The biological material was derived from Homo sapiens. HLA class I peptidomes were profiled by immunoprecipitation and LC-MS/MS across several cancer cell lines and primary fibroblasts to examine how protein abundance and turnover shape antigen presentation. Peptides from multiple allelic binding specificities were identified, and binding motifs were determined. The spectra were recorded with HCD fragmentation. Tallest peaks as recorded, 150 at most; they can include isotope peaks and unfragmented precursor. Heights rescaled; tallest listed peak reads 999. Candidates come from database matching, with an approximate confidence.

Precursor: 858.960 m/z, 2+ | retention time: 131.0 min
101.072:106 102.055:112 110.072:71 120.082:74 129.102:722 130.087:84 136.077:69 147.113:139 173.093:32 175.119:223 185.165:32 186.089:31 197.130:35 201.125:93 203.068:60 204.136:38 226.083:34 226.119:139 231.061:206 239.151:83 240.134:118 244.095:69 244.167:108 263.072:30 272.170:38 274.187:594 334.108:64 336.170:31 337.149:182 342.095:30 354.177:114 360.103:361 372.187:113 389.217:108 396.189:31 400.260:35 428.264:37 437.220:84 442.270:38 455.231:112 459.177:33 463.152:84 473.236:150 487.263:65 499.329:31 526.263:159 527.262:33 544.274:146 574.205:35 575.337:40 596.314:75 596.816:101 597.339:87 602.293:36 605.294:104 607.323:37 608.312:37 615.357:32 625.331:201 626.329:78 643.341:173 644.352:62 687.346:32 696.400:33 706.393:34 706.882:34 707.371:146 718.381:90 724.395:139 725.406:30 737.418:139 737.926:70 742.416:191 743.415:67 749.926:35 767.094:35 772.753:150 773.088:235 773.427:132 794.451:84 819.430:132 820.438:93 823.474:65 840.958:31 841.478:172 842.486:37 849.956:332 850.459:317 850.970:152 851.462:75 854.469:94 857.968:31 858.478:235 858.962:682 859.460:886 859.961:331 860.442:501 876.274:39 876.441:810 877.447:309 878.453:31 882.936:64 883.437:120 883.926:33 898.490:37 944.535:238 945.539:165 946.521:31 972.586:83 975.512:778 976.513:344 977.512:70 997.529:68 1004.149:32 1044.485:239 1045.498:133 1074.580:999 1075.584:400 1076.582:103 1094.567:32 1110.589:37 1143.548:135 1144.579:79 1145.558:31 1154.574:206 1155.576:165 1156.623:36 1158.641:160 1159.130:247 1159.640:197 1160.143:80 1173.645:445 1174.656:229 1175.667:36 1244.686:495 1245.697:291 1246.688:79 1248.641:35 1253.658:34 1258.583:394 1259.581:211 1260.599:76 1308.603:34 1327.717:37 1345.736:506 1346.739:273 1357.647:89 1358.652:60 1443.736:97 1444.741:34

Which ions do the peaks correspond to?
175.119,y(1) +R
274.187,y(2) +V
389.217,y(3) +D
605.294,y(5) +TD
718.381,y(6) +I
819.430,y(7) +T
876.441,y(8) +G
975.512,y(9) +V
1074.580,y(10) +V
1173.645,y(11) +V
1244.686,y(12) +A
1345.736,y(13) +T
737.418,y(14)^2 +K
794.451,y(15)^2 +N
244.095,b(2) +EN
372.187,b(3) +K
473.236,b(4) +T
544.274,b(5) +A
643.341,b(6) +V
742.416,b(7) +V
841.478,b(8) +V
898.490,b(9) +G
1443.736,b(14)
1156.623,y(11)-NH3
1327.717,y(13)-H2O
226.083,b(2)-H2O
354.177,b(3)-H2O
455.231,b(4)-H2O
526.263,b(5)-H2O
625.331,b(6)-H2O
724.395,b(7)-H2O
823.474,b(8)-H2O
102.055,a(1)
849.956,parent-H2O^2
858.962,parent^2
173.093,internal TA
203.068,internal DD-CO
231.061,internal DD
527.262,b(5)-H2O iso1
626.329,b(6)-H2O iso1
743.415,b(7) iso1
820.438,y(7) iso1
842.486,b(8) iso1
850.459,parent-H2O^2 iso1
859.460,parent^2 iso1
859.961,parent^2 iso2
877.447,y(8) iso1
878.453,y(8) iso2
976.513,y(9) iso1
977.512,y(9) iso2
1075.584,y(10) iso1
1076.582,y(10) iso2
1174.656,y(11) iso1
1175.667,y(11) iso2
1245.697,y(12) iso1
1346.739,y(13) iso1
1444.741,b(14) iso1

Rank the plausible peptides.
ENKTAVVVGTITDDVR [near certain]

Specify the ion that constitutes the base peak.
At m/z 1074.580 the ion is y(10), which denotes the last 10 residues (VVGTITDDVR), charge 1+.

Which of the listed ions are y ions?
y1, y2, y3, y5, y6, y7, y8, y9, y10, y11, y12, y13, y14 and y15.